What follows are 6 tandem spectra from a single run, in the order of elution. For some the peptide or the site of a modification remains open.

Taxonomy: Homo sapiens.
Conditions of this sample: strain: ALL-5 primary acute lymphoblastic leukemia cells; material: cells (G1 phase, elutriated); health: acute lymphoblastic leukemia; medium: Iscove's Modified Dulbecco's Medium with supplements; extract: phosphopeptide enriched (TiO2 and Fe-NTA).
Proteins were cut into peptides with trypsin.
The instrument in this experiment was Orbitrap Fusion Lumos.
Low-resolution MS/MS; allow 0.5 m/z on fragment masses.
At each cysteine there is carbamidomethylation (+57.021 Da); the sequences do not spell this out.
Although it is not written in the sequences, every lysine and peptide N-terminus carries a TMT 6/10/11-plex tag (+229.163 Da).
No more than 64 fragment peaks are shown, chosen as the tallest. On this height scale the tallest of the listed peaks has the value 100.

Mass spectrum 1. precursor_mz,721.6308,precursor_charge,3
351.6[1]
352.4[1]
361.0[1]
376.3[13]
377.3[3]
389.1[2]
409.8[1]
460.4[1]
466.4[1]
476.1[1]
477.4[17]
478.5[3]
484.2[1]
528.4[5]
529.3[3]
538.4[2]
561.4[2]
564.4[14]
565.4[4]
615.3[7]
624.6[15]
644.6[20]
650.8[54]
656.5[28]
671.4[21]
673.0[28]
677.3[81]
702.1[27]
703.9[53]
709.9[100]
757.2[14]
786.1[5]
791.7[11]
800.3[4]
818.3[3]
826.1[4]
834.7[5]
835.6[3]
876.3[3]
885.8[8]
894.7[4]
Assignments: y1 at 376.3, y1 iso1 at 377.3, y2 at 477.4, y2 iso1 at 478.5, y3 at 564.4, y3 iso1 at 565.4, b11-H3PO4++ at 624.6, y10-H2O++ at 656.5, a5 at 677.3, y5 at 818.3
Top hit: ETTGSES(ph)DGGDSS(ph)STK, 0.30 or ETTGSES(ph)DGGDS(ph)SSTK, 0.20 or ETTGS(ph)ESDGGDSS(ph)STK, 0.15 or ETTGS(ph)ESDGGDS(ph)SSTK, 0.10

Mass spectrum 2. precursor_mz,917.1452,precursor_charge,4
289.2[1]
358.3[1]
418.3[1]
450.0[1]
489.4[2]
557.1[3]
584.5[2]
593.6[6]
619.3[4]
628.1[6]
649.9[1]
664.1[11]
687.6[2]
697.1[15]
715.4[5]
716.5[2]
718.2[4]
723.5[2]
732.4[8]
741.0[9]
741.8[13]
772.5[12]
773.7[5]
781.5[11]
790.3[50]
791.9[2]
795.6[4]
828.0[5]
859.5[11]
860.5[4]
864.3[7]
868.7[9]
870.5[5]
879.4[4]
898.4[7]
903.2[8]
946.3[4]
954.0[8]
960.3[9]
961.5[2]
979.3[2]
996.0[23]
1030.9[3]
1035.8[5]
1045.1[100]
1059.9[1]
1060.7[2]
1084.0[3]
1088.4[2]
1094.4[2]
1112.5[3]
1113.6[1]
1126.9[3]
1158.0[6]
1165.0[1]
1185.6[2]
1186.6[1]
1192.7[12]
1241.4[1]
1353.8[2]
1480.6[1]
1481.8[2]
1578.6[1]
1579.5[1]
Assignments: b7++ at 557.1, y11++ at 593.6, y12-H3PO4++ at 628.1, b15+++ or b16-H3PO4+++ at 664.1, b16+++ at 697.1, y6 at 715.4, y6 iso1 at 716.5, y14-H3PO4++ at 741.0, y13++ at 741.8, y7 at 772.5, y8 at 859.5, y8 iso1 at 860.5, b5 at 898.4, b15-H3PO4++ at 946.3, y9 or y17-NH3++ at 960.3, b7 at 1112.5, b7 iso1 at 1113.6, y13 at 1481.8
Top hit: RSS(ph)EEVDGQHPAQEEVPES(ph)PQTSGPEAENR, 0.50 or RS(ph)SEEVDGQHPAQEEVPES(ph)PQTSGPEAENR, 0.50

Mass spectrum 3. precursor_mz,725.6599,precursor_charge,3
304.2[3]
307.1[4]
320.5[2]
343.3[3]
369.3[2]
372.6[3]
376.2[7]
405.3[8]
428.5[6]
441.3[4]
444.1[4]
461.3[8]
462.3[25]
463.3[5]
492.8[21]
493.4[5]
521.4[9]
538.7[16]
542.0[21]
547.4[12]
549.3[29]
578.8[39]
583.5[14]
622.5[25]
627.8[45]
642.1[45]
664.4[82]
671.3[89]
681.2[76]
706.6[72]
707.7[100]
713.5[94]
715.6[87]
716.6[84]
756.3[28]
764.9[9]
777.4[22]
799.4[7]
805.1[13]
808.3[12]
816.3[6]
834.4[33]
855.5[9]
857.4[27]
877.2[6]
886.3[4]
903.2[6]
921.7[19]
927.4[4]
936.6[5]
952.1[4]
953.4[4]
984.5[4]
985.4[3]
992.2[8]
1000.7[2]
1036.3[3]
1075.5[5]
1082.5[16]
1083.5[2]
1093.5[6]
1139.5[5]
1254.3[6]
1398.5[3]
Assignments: y2 at 304.2, b1 at 343.3, y3 at 405.3, y9++ at 461.3, y4 at 462.3, y4 iso1 at 463.3, b7-H3PO4++ at 492.8, b8-H3PO4++ at 521.4, b7++ at 542.0, y11++ at 547.4, y5 at 549.3, b9-H3PO4++ at 578.8, b10-H3PO4++ at 622.5, b9++ at 627.8, y6 at 664.4, b10++ at 671.3, b12-H3PO4++ at 707.7, b12++ at 756.3, b13-H3PO4++ at 764.9, y7 at 777.4, b13-H2O++ at 805.1, b14-H3PO4++ or b5-NH3 at 808.3, y8-H2O at 816.3, y8 at 834.4, b6-H3PO4 at 855.5, b14++ at 857.4, b16-H2O++ at 927.4, b17-H3PO4++ at 952.1, b6 at 953.4, b7-H3PO4 at 984.5, b17-H2O++ at 992.2, y10 at 1036.3, y11-H2O at 1075.5, b7 at 1082.5, b7 iso1 at 1083.5, y11 at 1093.5, b8 at 1139.5
Top hit: LS(ph)LDSQEGDSGLDSGTER, 0.80 or LSLDS(ph)QEGDSGLDSGTER, 0.15

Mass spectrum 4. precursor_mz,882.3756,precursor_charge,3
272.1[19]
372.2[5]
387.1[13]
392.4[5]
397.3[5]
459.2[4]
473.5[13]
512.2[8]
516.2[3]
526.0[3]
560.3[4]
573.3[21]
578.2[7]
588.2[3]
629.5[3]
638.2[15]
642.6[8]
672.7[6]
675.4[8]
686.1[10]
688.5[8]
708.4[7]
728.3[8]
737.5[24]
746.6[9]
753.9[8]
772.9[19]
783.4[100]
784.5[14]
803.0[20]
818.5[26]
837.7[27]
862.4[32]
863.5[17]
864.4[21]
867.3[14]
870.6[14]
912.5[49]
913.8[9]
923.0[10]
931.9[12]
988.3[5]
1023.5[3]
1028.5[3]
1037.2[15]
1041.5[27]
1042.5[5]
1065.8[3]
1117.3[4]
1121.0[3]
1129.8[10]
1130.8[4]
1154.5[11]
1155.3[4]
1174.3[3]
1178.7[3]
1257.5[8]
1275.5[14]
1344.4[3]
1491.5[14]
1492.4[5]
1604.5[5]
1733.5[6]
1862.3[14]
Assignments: y2 at 272.1, y3 at 387.1, y7++ at 392.4, b3 at 473.5, y4 at 516.2, b4 at 560.3, y5 at 573.3, b10++ at 638.2, y11++ at 642.6, b11-H2O++ at 672.7, b5 at 675.4, y12++ at 686.1, b12-H2O++ at 737.5, b12++ at 746.6, b13-H3PO4++ at 753.9, y7 at 783.4, y7 iso1 at 784.5, b13++ at 803.0, b14-H3PO4++ at 818.5, b14++ at 867.3, y8 at 912.5, b15-H2O++ at 923.0, b17-H3PO4++ at 988.3, y9-H2O at 1023.5, b17++ at 1037.2, y9 at 1041.5, y9 iso1 at 1042.5, b8 at 1117.3, b19-H2O++ at 1121.0, b19++ at 1129.8, y10 at 1154.5, y10 iso1 at 1155.3, b9 at 1174.3, b20-H2O++ at 1178.7, b10-H2O at 1257.5, b10 at 1275.5, b12 at 1491.5, b12 iso1 at 1492.4, b13 at 1604.5, b14 at 1733.5
Top hit: GSVSDCS(ph)DGTSELEEPLGEDPR, 0.95
PTMs: phosphorylation on S7; Formula: C100[13C]4H167N27[15N]O48PS; Monoisotopic mass: 2644.1050 Da; Matched intensity: 69%; Cleavages seen: 15 of 21

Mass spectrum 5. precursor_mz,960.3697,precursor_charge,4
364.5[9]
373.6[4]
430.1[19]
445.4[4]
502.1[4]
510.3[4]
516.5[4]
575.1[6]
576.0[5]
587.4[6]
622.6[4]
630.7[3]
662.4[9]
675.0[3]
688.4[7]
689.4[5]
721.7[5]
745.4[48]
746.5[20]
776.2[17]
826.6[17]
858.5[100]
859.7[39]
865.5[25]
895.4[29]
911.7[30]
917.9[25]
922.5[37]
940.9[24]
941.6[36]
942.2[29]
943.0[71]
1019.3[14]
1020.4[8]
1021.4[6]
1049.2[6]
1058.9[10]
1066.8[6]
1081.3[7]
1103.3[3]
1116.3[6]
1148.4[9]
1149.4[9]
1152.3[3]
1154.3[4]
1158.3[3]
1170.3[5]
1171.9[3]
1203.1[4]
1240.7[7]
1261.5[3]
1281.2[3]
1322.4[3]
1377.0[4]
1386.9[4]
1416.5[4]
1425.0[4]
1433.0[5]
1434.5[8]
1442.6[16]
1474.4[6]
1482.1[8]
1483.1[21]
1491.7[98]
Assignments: y4 at 502.1, y8++ at 510.3, b5 at 587.4, y5 at 662.4, b6 at 688.4, b7 at 745.4, b7 iso1 at 746.5, y6 at 776.2, b8 at 858.5, b8 iso1 at 859.7, y15++ at 917.9, y8 at 1019.3, y8 iso1 at 1020.4, y18-H3PO4++ at 1066.8, y9 at 1148.4, y10 at 1261.5, y22-H2O++ at 1377.0, y23++ at 1442.6, y24-H2O++ at 1482.1, b26-H3PO4++ at 1483.1
Top hit: GASAATGIPLES(ph)DEDS(ph)NDNDNDIENENCMHTN, 0.90
PTMs: phosphorylation on S12 and phosphorylation on S16; Formula: C141[13C]4H227N42[15N]O71P2S2; Monoisotopic mass: 3837.4495 Da; Matched intensity: 39%; Cleavages seen: 12 of 31

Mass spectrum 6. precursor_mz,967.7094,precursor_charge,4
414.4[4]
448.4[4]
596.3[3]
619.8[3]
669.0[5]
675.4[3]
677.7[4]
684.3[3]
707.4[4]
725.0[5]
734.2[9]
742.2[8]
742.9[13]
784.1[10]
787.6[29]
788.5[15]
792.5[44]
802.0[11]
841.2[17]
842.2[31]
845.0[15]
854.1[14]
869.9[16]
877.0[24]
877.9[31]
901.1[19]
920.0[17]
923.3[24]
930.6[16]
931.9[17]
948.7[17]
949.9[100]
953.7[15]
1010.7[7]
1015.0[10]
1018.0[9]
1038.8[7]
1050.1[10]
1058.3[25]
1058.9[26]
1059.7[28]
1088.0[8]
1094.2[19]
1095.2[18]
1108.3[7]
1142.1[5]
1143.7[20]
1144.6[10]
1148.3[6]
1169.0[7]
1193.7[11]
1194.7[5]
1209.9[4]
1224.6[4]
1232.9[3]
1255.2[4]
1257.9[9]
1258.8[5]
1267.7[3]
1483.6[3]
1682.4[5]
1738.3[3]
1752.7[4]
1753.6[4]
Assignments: b2 at 414.4, y3 at 448.4, y6 at 707.4, y16++ at 787.6, b8 at 930.6, y22++ at 1058.9, y23++ at 1094.2, y24++ or b11-H3PO4 at 1143.7, y26++ at 1257.9, b13 at 1483.6, b16 at 1752.7, b16 iso1 at 1753.6
Top hit: LASPSGSTSS(ph)GLEVVAPEGTSAPGGGPGTLDDSATICR, 0.35 or LAS(ph)PSGSTSSGLEVVAPEGTSAPGGGPGTLDDSATICR, 0.20 or LASPSGSTS(ph)SGLEVVAPEGTSAPGGGPGTLDDSATICR, 0.15 or LASPSGS(ph)TSSGLEVVAPEGTSAPGGGPGTLDDSATICR, 0.10